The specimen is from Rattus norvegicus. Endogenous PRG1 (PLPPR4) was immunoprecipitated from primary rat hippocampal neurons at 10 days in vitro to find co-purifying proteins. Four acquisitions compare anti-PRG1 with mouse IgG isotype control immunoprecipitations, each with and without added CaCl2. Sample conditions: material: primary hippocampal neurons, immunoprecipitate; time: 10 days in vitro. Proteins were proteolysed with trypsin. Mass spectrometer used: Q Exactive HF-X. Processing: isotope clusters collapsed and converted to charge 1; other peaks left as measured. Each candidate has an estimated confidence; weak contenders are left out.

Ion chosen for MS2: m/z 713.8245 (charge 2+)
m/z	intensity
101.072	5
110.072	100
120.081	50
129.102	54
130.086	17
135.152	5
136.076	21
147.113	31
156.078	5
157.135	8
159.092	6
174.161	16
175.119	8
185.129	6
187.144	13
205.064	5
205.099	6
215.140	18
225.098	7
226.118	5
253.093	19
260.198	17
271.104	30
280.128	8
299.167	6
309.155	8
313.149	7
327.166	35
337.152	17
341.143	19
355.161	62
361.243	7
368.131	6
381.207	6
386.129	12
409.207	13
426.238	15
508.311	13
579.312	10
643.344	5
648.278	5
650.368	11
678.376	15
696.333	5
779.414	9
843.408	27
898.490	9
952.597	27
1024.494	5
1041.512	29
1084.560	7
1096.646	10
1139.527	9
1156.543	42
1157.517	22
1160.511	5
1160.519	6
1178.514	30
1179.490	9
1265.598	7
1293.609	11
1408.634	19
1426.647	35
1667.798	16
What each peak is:
110.072: immonium H
120.081: immonium F
253.093: y2-H2O
271.104: y2
381.207: b7-H2O(2+)
386.129: y3
579.312: b5
678.376: b6
779.414: b7
1024.494: b9-NH3
1041.512: b9
1139.527: b10-NH3
1156.543: b10
1293.609: b11
1426.647: parent
Putative IDs:
1) RGFAFVTFDDHD (high)
Calculated monoisotopic mass: 1425.6313 Da
Error: +2.2 ppm
Intensity explained: 36%
Measured neutral mass: 1425.634 Da
Termini: one end was not made by the enzyme
Order not shown by the fragments: R1-F5, F8-D9